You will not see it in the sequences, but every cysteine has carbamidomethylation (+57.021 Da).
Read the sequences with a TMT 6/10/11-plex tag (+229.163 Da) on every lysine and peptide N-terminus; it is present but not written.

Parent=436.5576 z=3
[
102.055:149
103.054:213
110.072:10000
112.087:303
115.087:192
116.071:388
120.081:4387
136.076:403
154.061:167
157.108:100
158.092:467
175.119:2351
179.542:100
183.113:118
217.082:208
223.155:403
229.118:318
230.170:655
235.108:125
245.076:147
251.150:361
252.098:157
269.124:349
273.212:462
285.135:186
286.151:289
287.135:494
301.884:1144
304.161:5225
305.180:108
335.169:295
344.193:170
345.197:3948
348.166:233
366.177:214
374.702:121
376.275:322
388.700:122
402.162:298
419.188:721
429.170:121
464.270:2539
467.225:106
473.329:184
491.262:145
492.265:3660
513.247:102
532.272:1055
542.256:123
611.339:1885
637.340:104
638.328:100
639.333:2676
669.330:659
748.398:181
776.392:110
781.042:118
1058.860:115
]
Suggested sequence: DFFHLDER
Match confidence: almost certain
Monoisotopic mass: 1306.6509 Da; Share of listed intensity explained: 88%; Bonds covered: 7 of 7; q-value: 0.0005; Organism: Mus musculus; Precursor neutral mass: 1306.651 Da
Peak annotations:
ion	m/z
imm H	110.072
y2	304.161
imm F	120.081
b1	345.197
b2	492.265
b3	639.333
a2	464.270
y1	175.119
a3	611.339
y4	532.272
y3	419.188
y5	669.330
tag ion	230.170
y2-NH3	287.135
y1-NH3	158.092
int HL-CO	223.155
int HL	251.150
int LD	229.118
imm R-NH3	112.087
y3-NH3	402.162
y5++	335.169
y2-H2O	286.151
int HLD	366.177
int DE-CO	217.082
int FH	285.135
a4	748.398
imm E	102.055
int DE	245.076
b4++	388.700
b4	776.392
int FHLD	513.247
y1-H2O	157.108

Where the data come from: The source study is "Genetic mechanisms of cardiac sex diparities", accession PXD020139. Material from Mus musculus was analysed. Conditions of this sample: material: heart; mixed conditions: sexes and strains or genotypes in one TMT set; fraction: 3. The protease here was trypsin. The spectra come from Q Exactive HF, and fragmentation was by HCD.